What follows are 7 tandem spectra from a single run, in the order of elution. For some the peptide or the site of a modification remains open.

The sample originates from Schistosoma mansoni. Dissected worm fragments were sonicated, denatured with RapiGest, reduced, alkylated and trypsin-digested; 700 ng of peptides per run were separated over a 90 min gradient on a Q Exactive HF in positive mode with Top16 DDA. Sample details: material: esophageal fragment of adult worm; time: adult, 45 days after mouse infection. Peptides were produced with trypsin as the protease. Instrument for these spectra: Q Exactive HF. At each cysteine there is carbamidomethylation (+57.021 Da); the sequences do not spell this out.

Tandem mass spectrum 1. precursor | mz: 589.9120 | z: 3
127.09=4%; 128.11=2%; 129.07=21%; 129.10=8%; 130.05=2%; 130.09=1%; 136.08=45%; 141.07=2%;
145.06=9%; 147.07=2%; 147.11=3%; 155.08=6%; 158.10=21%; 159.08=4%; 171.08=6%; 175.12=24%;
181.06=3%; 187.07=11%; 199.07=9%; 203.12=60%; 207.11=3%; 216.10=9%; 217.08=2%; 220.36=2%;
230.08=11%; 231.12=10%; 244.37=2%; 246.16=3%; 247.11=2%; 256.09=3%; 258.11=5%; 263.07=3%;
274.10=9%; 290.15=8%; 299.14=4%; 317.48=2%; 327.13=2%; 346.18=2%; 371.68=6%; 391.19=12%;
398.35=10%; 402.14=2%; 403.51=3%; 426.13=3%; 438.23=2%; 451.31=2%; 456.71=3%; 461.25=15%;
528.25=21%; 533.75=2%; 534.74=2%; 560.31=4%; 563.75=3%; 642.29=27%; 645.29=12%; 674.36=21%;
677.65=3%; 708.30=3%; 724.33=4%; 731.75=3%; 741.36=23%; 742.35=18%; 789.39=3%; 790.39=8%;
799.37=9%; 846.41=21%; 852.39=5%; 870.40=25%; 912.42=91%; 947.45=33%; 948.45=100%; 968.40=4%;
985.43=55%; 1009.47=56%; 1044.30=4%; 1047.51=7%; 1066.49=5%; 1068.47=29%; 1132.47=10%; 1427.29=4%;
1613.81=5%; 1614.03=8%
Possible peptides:
#1 AGESGAYM(ox)DEVNHTDR - high, 99%
PTMs: oxidation on M8
Bonds covered: 11 of 15
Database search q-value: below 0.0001
From protein: ANK_REP_REGION domain-containing protein (A0A3Q0KJ74)
Peak assignments: 129.07 -> b2, 136.08 -> imm(Y), 175.12 -> y1, 216.10 -> internal SGA, 256.09 -> internal GES-H2O, 258.11 -> b3, 274.10 -> internal GES, 290.15 -> y2, 327.13 -> b4-H2O, 391.19 -> y3, 426.13 -> internal YM(ox)D, 528.25 -> y4, 642.29 -> y5, 724.33 -> y6-NH3, 741.36 -> y6, 852.39 -> y7-H2O, 870.40 -> y7, 968.40 -> y8-NH3, 985.43 -> y8, 1068.47 -> y9-CH4SO, 1132.47 -> y9
Probable co-eluting peptide: MVTGDNVNTAR, 2+, precursor 589.28. Ions: 231.12 -> b2, 246.16 -> y2, 461.25 -> y4, 560.31 -> y5, 674.36 -> y6, 789.39 -> y7, 846.41 -> y8, 947.45 -> y9

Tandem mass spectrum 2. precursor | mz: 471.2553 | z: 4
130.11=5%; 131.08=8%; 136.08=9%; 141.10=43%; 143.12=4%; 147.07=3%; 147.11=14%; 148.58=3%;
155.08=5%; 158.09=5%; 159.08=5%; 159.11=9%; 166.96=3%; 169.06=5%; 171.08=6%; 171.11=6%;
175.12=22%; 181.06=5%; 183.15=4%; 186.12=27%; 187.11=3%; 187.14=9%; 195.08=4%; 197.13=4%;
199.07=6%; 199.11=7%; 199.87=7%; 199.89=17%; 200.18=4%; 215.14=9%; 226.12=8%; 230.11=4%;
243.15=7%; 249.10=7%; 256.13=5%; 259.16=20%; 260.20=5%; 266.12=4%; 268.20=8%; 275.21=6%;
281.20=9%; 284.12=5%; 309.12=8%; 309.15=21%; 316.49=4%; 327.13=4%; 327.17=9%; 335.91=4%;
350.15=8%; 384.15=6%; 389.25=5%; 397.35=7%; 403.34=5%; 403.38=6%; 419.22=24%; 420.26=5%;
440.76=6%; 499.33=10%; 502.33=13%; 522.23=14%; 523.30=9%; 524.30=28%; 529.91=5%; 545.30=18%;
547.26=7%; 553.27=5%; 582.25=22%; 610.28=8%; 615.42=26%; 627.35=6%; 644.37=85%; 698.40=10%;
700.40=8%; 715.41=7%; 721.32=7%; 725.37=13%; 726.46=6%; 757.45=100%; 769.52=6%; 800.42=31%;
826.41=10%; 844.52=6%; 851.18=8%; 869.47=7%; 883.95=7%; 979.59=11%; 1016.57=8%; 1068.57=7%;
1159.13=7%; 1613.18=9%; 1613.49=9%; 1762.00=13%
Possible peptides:
#1 EGSVQHTPTTTQLINKK - fairly high, 90%
PTMs: none
Bonds covered: 6 of 16
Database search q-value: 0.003
From protein: Protein CASC3 (A0A5K4F2I5)
Peak assignments: 147.11 -> y1, 159.08 -> a2, 169.06 -> b2-H2O, 275.21 -> y2, 389.25 -> y3, 502.33 -> y4, 615.42 -> y5, 721.32 -> b7-H2O, 844.52 -> y7

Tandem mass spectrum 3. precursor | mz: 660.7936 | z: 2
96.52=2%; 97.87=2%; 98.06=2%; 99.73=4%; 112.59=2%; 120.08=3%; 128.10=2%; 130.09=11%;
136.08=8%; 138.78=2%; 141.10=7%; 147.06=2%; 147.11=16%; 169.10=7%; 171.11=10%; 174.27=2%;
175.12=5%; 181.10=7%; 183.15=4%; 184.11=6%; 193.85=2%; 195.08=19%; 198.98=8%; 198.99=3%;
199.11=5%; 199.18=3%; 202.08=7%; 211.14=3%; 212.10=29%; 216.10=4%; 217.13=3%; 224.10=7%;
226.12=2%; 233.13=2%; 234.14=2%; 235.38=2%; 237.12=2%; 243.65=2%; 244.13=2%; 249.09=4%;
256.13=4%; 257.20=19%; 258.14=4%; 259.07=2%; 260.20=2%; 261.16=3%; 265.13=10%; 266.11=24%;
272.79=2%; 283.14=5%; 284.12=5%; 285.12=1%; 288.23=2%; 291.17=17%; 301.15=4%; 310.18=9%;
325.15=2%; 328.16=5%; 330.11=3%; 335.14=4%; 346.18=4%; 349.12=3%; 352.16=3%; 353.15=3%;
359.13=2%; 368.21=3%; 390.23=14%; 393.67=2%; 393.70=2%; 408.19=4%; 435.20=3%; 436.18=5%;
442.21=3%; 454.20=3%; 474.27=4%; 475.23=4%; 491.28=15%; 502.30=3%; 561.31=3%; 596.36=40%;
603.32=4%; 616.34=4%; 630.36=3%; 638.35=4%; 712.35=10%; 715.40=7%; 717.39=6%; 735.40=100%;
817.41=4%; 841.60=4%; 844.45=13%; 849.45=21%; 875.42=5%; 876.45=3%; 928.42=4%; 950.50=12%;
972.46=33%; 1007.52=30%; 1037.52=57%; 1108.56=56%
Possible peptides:
#1 SNM(ox)PYSLSDYK - fairly high, 90%
PTMs: oxidation on M3
Bonds covered: 6 of 10
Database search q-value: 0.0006
From protein: LLGL domain-containing protein (A0A5K4F378)
Peak assignments: 130.09 -> y1-NH3, 136.08 -> imm(Y), 147.11 -> y1, 202.08 -> b2, 285.12 -> b3-CH4SO, 310.18 -> y2, 349.12 -> b3, 712.35 -> y6, 875.42 -> y7, 972.46 -> y8
Probable co-eluting peptide: NPASTNPFTVGSK, 2+, precursor 660.33. Ions: 212.10 -> b2, 234.14 -> y2, 283.14 -> b3, 291.17 -> y3, 390.23 -> y4, 491.28 -> y5, 735.40 -> y7, 849.45 -> y8, 950.50 -> y9, 1037.52 -> y10, 1108.56 -> y11

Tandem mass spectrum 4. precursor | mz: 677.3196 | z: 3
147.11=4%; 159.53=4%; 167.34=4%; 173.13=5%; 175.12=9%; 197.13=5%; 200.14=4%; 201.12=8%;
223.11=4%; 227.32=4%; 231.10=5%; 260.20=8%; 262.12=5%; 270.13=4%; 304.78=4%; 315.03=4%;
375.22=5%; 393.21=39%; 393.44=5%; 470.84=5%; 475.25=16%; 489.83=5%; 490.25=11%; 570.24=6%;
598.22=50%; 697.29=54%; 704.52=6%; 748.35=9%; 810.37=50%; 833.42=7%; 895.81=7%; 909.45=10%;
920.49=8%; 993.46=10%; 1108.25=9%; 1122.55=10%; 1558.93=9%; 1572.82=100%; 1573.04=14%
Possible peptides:
#1 (pyro)-QADYHVLVQCETLDDLK - high, 99%
PTMs: cyclisation to pyroglutamate on the N-terminus
Bonds covered: 10 of 16
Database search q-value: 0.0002
From protein: V-type proton ATPase subunit (A0A3Q0KI67)
Peak assignments: 147.11 -> y1, 260.20 -> y2, 375.22 -> y3, 490.25 -> y4, 598.22 -> b5, 697.29 -> b6, 810.37 -> b7, 833.42 -> y7, 909.45 -> b8, 993.46 -> y8

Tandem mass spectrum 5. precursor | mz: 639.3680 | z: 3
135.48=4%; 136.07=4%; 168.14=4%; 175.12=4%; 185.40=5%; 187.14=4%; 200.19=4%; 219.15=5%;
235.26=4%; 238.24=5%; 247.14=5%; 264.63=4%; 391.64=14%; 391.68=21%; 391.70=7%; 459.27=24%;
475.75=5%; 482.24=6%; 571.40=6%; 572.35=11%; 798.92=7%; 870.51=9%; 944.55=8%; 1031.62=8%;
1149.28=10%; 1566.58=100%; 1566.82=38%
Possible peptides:
#1 VFTIGLGQGVSTALIGGVAR - fairly high, 90%
PTMs: none
Bonds covered: 5 of 19
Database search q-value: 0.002
From protein: Putative vacuolar protein sorting 26, vps26 (A0A3Q0KV65)
Peak assignments: 175.12 -> y1, 219.15 -> a2, 247.14 -> b2, 459.27 -> y5, 572.35 -> y6, 944.55 -> y10

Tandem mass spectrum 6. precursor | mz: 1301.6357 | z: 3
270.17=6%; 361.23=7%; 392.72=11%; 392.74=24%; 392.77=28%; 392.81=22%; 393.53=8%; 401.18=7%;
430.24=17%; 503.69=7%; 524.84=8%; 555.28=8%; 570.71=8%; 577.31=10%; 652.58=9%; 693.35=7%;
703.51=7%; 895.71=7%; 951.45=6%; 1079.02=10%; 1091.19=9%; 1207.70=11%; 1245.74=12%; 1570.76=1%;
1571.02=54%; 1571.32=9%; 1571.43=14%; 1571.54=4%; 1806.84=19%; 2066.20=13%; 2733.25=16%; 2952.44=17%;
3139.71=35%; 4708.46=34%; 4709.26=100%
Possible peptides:
#1 (ac)-SLTQTYQSGQVTSLAVYNLPSSADETEVQSVFPSAR - low, 60%
Peak assignments: 430.24 -> y4, 555.28 -> b5-H2O, 577.31 -> y5, 951.45 -> b8, 1806.84 -> y17, 2952.44 -> y28

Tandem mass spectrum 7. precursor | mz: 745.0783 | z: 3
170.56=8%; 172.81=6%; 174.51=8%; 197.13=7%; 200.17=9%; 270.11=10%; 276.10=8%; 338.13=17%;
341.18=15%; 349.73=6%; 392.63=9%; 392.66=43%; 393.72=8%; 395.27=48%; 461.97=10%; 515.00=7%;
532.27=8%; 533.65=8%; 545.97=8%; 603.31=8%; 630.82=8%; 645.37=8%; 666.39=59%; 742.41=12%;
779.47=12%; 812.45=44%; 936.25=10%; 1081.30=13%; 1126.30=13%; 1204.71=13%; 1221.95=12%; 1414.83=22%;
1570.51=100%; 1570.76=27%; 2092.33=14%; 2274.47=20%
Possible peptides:
#1 (pyro)-QPEIPGDVPIPSQLLPISPPR - fairly high, 90%
PTMs: cyclisation to pyroglutamate on the N-terminus
Bonds covered: 5 of 20
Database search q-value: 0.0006
Peak assignments: 338.13 -> b3, 666.39 -> y6, 779.47 -> y7, 1204.71 -> y11, 1414.83 -> y13